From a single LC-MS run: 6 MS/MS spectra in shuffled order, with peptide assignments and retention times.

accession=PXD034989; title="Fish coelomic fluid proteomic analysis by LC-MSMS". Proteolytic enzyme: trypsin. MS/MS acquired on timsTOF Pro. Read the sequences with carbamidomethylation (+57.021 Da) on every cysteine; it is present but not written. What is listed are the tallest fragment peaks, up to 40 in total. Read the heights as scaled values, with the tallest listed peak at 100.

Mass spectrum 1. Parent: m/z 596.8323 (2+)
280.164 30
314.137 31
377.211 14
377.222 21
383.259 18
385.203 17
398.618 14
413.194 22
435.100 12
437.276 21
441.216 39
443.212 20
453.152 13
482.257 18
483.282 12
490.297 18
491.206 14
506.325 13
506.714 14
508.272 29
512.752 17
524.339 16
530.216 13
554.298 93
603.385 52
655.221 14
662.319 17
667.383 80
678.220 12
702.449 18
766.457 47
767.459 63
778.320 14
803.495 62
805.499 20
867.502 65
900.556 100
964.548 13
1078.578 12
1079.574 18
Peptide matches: {"IDPTVLIFM[+15.9949]K": "99%"}
Ions assigned:
900.56  y8-CH4SO
554.30  y4
667.38  y5
867.50  y7
803.50  y7-CH4SO
603.39  y5-CH4SO
766.46  y6
441.22  y3
314.14  internal-DPT
508.27  b5-H2O
702.45  y6-CH4SO
1079.57  y9
524.34  internal-PTVLI
964.55  y8
Eluted at 74.6 min

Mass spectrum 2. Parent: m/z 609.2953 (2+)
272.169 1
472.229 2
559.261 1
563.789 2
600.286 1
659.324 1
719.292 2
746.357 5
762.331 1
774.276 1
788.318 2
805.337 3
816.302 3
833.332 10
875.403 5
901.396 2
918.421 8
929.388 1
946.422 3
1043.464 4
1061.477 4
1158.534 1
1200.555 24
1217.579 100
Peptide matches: {"RWESCNIPR": "99%"}
Ions assigned:
1217.58  precursor
833.33  b6
918.42  a7
875.40  y7
746.36  y6
1061.48  y8
1043.46  b8
946.42  b7
816.30  b6-NH3
805.34  a6
472.23  b3
719.29  b5
929.39  b7-NH3
559.26  b4
659.32  y5
272.17  y2
600.29  precursor-H2O++
Eluted at 19.7 min

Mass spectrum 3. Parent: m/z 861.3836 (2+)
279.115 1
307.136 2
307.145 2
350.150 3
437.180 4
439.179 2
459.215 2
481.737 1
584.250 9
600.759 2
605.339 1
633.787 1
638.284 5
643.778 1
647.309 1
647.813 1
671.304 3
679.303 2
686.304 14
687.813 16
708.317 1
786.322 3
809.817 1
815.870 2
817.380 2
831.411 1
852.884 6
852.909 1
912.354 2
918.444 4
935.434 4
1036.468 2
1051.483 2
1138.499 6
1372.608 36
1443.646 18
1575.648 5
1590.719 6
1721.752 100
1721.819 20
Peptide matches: {"MFAPHSDHITFMCK": "99%"}
Ions assigned:
1721.75  precursor
1372.61  y11
1443.65  y12
686.30  y5
852.88  precursor-NH3++
1138.50  y9
1590.72  y13
1575.65  b13
638.28  y10++
918.44  y7-H2O
437.18  internal-PHSD
786.32  b7
350.15  b3
671.30  b6
1036.47  b9
1051.48  y8
307.15  y2
708.32  b12++
633.79  b11-H2O++
279.12  b2
Eluted at 42.9 min

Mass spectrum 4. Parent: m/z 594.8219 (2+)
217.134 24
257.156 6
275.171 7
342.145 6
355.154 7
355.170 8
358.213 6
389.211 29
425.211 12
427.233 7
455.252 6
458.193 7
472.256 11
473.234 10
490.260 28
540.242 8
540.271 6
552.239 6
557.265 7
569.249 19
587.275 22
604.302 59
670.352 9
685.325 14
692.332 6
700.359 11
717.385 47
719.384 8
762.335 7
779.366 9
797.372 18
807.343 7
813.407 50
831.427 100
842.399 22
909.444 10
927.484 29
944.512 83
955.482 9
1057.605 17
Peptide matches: {"MLLNLNTNQK": "99%"}
Ions assigned:
831.43  y7
944.51  y8
604.30  y5
717.39  y6
927.48  y8-NH3
389.21  y3
490.26  y4
217.13  a2
587.28  y5-NH3
700.36  y6-NH3
472.26  b4
473.23  y4-NH3
458.19  internal-NTNQ
275.17  y2
358.21  b3
Eluted at 45.1 min

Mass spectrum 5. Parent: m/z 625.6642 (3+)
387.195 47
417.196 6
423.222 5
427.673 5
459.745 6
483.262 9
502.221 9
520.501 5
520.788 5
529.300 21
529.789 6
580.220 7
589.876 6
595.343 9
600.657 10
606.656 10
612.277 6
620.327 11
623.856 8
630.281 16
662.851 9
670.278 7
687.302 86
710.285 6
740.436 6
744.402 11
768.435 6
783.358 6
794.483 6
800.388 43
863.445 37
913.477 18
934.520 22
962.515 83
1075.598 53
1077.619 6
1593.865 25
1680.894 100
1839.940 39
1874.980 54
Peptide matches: {"GHSIRPGGTVLLGQDPDR": "99%"}
Ions assigned:
1680.89  y16
687.30  y6
962.52  b10
1874.98  precursor
1075.60  b11
387.20  y3
800.39  y7
863.45  b9
1593.87  y15
934.52  a10
529.30  b11-H2O++
913.48  y8
630.28  y5
606.66  y17+++
502.22  y4
662.85  y13++
670.28  y6-NH3
783.36  y7-NH3
612.28  y5-H2O
529.79  b11-NH3++
423.22  b9-H2O++
Eluted at 31.7 min

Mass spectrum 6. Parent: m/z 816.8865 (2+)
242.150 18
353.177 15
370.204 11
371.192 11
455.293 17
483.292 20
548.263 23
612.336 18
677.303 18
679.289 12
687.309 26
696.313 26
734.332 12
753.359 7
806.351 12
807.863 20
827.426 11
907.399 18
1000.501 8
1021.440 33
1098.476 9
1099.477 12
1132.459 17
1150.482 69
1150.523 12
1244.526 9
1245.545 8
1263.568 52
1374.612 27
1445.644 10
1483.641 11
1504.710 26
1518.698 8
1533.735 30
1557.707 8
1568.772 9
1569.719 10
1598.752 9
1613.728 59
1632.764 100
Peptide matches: {"GALQIENTEETDQGK": "99%"}
Ions assigned:
1632.76  precursor
1150.48  y10
1263.57  y11
1021.44  y9
696.31  y12++
687.31  y12-H2O++
1504.71  y13
548.26  y5
483.29  b5
242.15  b3
907.40  y8
612.34  b6
677.30  y6
353.18  b4-NH3
806.35  y7
370.20  b4
371.19  internal-QIE
827.43  b8
Eluted at 29.8 min